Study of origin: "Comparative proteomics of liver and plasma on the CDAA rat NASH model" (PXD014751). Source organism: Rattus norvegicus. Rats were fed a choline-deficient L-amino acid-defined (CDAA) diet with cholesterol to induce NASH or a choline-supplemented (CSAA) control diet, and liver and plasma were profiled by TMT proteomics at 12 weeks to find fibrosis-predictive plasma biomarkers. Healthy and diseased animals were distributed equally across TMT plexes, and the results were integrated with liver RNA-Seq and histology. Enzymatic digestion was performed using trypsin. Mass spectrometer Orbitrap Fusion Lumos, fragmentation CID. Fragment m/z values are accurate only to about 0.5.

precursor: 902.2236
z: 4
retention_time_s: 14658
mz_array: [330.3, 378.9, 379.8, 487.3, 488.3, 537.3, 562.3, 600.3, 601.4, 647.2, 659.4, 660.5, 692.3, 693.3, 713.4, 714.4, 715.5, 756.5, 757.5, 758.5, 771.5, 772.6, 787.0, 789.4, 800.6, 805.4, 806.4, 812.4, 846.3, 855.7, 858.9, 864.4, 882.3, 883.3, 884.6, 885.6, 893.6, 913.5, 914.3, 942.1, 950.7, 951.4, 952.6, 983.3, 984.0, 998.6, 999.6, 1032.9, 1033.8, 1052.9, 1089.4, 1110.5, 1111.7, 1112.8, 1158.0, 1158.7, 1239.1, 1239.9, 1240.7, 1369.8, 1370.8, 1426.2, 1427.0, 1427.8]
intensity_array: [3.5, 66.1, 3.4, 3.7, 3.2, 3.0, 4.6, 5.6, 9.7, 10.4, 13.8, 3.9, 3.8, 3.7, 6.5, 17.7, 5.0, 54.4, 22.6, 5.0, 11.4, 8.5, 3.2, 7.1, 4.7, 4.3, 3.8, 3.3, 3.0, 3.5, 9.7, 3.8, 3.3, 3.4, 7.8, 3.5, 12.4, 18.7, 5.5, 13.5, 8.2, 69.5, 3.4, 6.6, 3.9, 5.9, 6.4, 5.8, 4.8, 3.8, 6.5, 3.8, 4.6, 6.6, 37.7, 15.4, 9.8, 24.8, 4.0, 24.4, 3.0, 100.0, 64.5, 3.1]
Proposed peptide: (tmt)-ALIDM(ox)YAEGVADLDEIVLHYPYIPPGEK(tmt)
Confidence: fairly confident
Mods: a TMT 6/10/11-plex tag on the N-terminus, oxidation on M5 and a TMT 6/10/11-plex tag on K28 | Calculated monoisotopic mass: 3604.8781 Da | Precursor error: -3.5 ppm | Explained intensity: 44% | Source protein: Glutathione S-transferase alpha-3 (Gsta3, P04904) | Organism: Rattus norvegicus | Neutral mass: 3604.865 Da | Residues whose order the peaks leave open: A1-M5, Y6-H19, P21-I23, G26-K28
Assignments: 330.3 (y4^2), 378.9 (y5^2), 487.3 (y2-H2O), 562.3 (y3), 647.2 (y9^2), 659.4 (y4), 660.5 (y4 iso1), 756.5 (y5), 757.5 (y5 iso1), 771.5 (b5-H2O), 789.4 (b5), 1111.7 (y8-H2O), 1158.0 (b19^2), 1239.1 (b20^2), 1426.2 (b23^2)